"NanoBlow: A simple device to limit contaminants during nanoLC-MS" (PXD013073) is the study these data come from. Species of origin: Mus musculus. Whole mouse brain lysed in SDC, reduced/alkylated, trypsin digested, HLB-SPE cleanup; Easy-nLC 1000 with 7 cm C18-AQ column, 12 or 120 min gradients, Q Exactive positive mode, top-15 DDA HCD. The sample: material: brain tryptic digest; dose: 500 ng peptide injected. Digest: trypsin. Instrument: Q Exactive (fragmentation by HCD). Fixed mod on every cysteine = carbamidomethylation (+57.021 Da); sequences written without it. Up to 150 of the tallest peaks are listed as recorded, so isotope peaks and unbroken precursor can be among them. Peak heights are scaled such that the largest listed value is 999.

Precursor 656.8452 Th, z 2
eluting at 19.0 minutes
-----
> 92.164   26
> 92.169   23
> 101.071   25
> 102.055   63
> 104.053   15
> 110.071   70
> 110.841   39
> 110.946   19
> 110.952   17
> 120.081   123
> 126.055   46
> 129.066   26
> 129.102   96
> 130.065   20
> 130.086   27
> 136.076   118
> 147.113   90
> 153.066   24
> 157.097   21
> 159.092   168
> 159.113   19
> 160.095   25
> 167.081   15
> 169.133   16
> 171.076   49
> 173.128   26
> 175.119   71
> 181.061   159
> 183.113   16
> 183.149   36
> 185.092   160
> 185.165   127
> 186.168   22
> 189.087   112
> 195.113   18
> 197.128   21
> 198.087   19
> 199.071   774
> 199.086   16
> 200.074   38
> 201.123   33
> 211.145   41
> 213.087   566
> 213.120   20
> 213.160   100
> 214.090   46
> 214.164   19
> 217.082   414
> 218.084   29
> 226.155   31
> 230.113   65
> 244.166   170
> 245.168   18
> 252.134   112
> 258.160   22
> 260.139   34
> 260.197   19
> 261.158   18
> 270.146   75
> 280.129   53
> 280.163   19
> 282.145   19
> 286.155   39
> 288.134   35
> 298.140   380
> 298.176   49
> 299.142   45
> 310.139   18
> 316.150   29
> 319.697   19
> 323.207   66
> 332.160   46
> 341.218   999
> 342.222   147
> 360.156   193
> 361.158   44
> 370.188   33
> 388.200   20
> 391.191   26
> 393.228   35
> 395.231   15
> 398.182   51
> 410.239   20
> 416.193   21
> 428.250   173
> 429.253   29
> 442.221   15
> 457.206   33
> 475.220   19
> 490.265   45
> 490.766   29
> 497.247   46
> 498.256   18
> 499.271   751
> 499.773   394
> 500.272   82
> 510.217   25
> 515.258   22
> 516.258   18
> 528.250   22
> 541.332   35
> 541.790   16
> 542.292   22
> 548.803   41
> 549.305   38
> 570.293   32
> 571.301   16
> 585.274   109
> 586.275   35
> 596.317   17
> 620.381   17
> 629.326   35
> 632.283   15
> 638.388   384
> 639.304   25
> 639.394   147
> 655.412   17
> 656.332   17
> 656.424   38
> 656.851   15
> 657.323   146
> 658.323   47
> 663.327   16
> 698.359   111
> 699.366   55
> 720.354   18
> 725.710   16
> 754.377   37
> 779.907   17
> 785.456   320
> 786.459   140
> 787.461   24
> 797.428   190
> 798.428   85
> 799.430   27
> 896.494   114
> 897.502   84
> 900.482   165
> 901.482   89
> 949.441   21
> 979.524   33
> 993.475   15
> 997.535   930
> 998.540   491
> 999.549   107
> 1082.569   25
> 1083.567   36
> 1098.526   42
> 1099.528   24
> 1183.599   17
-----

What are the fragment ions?
y1	147.113
y2	244.166
y3	341.218
y4	428.250
y5	541.332
y6	638.388
y6^2+	319.697
y7	785.456
y7^2+	393.228
y8	900.482
y9	997.535
y9^2+	499.271
y10^2+	548.803
b2	217.082
b3	316.150
y1-18	129.102
y1-17	130.086
y2-18	226.155
y3-18	323.207
y4-18	410.239
y6-18	620.381
y9-18	979.524
y9-18^2+	490.265
b2-18	199.071
b3-18	298.140
b5-18	510.217
a1	102.055
a2	189.087
SP-28 internal	157.097
SP-18 internal	167.081
VP-28 internal	169.133
LS-28 internal	173.128
LS-18 internal	183.113
PL-28 internal	183.149
SP internal	185.092
PP internal	195.113
VP internal	197.128
LS internal	201.123
PL internal	211.145
PD internal	213.087
PLS-18 internal	280.163
SPP internal	282.145
PLS internal	298.176
PDF internal	360.156
PLSP internal	395.231
PDFP internal	457.206
PDFPL internal	570.293
PDFPLS internal	657.323
F immonium	120.081
b2-18 M+1	200.074
PD internal M+1	214.090
b2 M+1	218.084
y2 M+1	245.168
b3-18 M+1	299.142
y3 M+1	342.222
PDF internal M+1	361.158
y4 M+1	429.253
y9-18^2+ M+1	490.766
y9^2+ M+1	499.773
y9^2+ M+2	500.272
y10^2+ M+1	549.305
PDFPL internal M+1	571.301
y6 M+1	639.394
PDFPLS internal M+1	658.323
y7 M+1	786.459
y7 M+2	787.461
y8 M+1	901.482
y9 M+1	998.540
y9 M+2	999.549

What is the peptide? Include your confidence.
ESVPDFPLSPPK
Probability correct: 99%